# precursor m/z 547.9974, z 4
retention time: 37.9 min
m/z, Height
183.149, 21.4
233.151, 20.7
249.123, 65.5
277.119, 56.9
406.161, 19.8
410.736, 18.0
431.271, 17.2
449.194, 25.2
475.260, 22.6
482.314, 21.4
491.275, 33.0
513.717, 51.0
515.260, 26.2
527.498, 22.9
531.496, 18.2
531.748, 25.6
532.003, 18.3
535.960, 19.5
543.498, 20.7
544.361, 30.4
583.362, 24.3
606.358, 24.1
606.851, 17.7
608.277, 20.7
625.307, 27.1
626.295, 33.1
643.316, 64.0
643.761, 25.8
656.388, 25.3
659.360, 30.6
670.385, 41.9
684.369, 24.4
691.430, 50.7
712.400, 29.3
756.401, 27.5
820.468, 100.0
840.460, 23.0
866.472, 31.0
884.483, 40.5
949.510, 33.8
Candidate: RKPM[+15.9949]SQEEMEFIQRGGPE plus an aluminium ion in place of three protons (+23.958 Da), site not determined
Match probability: 35%
Alternatives: none found
Precursor neutral mass: 2187.960 Da
Marked peaks: y5-H2O^2+ (249.123) | y6 (643.316) | b8^2+ (513.717) | y6-NH3 (626.295) | y7 (756.401) | y6-H2O (625.307) | y5 (515.260) | b10^2+ (643.761) | b7^2+ (449.194) | precursor-H2O^4+ (543.498) | precursor-CH4SO^4+ (532.003)

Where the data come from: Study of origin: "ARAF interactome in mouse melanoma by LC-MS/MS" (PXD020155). Source organism: Mus musculus. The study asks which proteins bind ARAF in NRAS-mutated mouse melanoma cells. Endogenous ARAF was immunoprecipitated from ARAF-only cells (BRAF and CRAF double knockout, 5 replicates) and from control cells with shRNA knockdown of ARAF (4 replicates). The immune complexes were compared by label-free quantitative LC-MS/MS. The sample: strain: NRAS-mutated mouse melanoma cells; material: cultured melanoma cells; medium: HAM F-12 with 10% fetal bovine serum; extract: anti-ARAF immunoprecipitation, on-bead tryptic digest. Digestion of the proteins employed trypsin. The instrument in this experiment was Q Exactive HF-X; ions were fragmented by HCD.